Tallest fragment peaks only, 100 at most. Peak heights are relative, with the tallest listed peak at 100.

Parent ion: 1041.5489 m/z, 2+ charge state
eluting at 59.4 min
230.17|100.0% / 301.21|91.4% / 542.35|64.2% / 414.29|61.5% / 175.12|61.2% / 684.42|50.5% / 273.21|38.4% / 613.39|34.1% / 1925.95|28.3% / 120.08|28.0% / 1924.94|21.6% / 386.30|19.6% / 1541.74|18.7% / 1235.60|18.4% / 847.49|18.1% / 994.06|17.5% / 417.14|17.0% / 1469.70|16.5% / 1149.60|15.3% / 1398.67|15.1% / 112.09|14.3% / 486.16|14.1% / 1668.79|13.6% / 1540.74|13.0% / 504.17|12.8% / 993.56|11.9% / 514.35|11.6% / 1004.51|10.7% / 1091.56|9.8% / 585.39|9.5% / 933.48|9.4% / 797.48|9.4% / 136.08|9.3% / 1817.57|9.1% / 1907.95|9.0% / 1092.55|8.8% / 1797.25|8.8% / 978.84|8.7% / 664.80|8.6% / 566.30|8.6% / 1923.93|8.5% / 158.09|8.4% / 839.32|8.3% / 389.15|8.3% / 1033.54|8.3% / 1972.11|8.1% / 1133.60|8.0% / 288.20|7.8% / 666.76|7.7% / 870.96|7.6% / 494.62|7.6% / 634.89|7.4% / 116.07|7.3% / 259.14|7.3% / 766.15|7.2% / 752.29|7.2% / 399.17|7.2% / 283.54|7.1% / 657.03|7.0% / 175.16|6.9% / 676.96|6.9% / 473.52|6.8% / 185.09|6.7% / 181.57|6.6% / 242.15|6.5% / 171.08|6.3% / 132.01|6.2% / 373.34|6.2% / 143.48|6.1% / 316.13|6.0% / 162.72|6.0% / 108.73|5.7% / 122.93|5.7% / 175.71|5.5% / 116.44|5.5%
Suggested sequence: (+229.16)-ALQAAYGSSAPSMTSAALR [almost certain]
Monoisotopic mass: 2081.0778 Da; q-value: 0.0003; Neutral mass: 2081.083 Da; Order not shown by the fragments: G7-S8, P11-A17
Peak identities: 112.09 = Imm-R-NH3, 136.08 = Imm-Y, 158.09 = y(1)-NH3, 175.12 = y(1), 185.09 = internal PS, 230.17 = whole tag, 242.15 = internal LQ, 273.21 = a(1), 288.20 = y(2), 301.21 = b(1), 316.13 = internal PSM, 386.30 = a(2), 414.29 = b(2), 514.35 = a(3), 542.35 = b(3), 613.39 = b(4), 684.42 = b(5), 847.49 = b(6), 933.48 = y(9), 1004.51 = y(10), 1091.56 = y(11), 1149.60 = b(10), 1235.60 = y(13), 1398.67 = y(14), 1469.70 = y(15), 1540.74 = y(16), 1541.74 = y(16) M+1, 1668.79 = y(17), 1907.95 = b(18)

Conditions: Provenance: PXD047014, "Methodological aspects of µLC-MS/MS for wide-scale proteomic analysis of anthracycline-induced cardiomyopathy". The sample was taken from Oryctolagus cuniculus. Recorded for this sample: strain: New Zealand White; material: left ventricular myocardium; tmt channels: daunorubicin-treated and saline control, 3 animals each. Proteolysis was carried out with trypsin. The spectra come from Q Exactive, and fragmentation was by HCD.